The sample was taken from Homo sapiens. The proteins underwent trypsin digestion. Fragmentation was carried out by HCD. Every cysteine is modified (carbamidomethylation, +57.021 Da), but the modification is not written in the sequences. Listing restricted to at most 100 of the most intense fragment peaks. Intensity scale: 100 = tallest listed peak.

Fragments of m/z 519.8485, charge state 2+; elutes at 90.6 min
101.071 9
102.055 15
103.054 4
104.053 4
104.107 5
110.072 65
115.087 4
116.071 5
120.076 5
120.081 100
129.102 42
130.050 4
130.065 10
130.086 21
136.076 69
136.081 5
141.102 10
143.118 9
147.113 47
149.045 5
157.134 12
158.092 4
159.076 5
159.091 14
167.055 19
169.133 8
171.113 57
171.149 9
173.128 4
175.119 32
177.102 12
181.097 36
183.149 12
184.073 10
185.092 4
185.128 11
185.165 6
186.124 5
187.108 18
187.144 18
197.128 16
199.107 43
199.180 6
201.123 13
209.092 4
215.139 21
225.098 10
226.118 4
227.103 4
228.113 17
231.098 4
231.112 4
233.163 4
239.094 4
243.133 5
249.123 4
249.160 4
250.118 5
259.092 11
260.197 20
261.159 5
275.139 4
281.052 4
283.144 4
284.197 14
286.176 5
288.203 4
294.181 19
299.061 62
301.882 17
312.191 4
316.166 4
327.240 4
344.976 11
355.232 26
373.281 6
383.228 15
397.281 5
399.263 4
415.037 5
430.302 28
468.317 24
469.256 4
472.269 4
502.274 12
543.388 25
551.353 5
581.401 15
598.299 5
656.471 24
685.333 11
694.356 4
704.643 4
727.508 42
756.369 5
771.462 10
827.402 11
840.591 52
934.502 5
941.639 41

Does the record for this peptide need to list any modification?
No modifications to list.

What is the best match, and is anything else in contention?
PTLAIIGLIK [0.99]

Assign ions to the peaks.
y1 +K at 147.11 | y2 +I at 260.20 | y3 +L at 373.28 | y4 +G at 430.30 | y5 +I at 543.39 | y6 +I at 656.47 | y7 +A at 727.51 | y8 +L at 840.59 | y9 +T at 941.64 | b2 +PT at 199.11 | b3 +L at 312.19 | b4 +A at 383.23 | y1-H2O at 129.10 | y1-NH3 at 130.09 | b2-H2O at 181.10 | b3-H2O at 294.18 | a2 at 171.11 | a3 at 284.20 | a4 at 355.23 | int TLA at 286.18 | int IIGL at 397.28 | int TLAI at 399.26

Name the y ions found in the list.
y1, y2, y3, y4, y5, y6, y7, y8 and y9.

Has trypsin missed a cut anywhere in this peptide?
The peptide contains none.

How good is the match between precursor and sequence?
The m/z should be 519.8497 in theory, so the error is -2.3 ppm.

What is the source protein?
Flavin-containing monooxygenase 1 (FMO1, Q01740), residues 364 to 373.